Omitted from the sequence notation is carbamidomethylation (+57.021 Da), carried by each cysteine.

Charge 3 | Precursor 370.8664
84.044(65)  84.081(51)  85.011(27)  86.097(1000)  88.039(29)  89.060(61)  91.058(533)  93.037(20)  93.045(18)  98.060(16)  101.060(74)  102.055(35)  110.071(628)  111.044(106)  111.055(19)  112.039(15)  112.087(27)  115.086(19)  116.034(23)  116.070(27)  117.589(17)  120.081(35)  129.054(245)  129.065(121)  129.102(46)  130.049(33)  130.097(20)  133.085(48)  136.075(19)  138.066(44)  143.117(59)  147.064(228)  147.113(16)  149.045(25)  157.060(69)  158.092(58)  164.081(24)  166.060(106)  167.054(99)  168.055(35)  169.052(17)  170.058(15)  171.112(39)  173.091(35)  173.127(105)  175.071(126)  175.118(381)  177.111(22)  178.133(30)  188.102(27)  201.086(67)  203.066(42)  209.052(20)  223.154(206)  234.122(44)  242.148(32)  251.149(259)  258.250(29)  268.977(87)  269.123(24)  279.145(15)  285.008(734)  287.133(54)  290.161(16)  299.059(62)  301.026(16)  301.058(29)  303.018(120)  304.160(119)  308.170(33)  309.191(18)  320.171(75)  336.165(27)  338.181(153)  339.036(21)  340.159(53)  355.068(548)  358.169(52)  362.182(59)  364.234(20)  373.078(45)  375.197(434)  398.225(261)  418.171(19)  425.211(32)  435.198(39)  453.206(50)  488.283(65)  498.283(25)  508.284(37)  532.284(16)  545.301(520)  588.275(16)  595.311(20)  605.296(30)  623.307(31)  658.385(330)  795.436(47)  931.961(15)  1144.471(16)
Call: N[Deamidated]SIHIGIAER 99%
PTMs: deamidation on N1 | Mass error: -5.0 ppm | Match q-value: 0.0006 | Residues the ladder does not order: none
Labelled peaks:
86.097 → L/I immonium
110.071 → H immonium
545.301 → y5
375.197 → y3
175.118 → y1
658.385 → y6
398.225 → y7^2
251.149 → int(IH)
223.154 → int(IH-CO)
338.181 → int(SIH)
175.071 → a2
304.160 → y2
320.171 → int(SIH-H2O)
201.086 → int(AE)
488.283 → y4
84.044 → E-H2O immonium
143.117 → int(IG-CO)
158.092 → y1-NH3
287.133 → y2-NH3
358.169 → y3-NH3
453.206 → b4
795.436 → y7
203.066 → b2
435.198 → b4-H2O
171.112 → int(IG)
173.091 → int(AE-CO)
102.055 → E immonium
308.170 → int(HIG)
425.211 → a4
242.148 → int(GIA)
623.307 → b6
605.296 → b6-H2O
88.039 → a1
112.087 → R-NH3 immonium
188.102 → y3^2
498.283 → y9^2
364.234 → int(IHI)

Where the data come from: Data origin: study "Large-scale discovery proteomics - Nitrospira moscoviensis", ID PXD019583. organism=Nitrospira moscoviensis. The sample: run type: fraction series; strain: M-1; genome: NZ_CP011801.1; material: cells; medium: NOB mineral salts medium with nitrite; setting: membrane bioreactor, steady state; extract: soluble protein fraction, high pH reversed-phase fractionated; fraction: high pH fraction 3. The proteins were cleaved with trypsin. Data were collected on Q Exactive.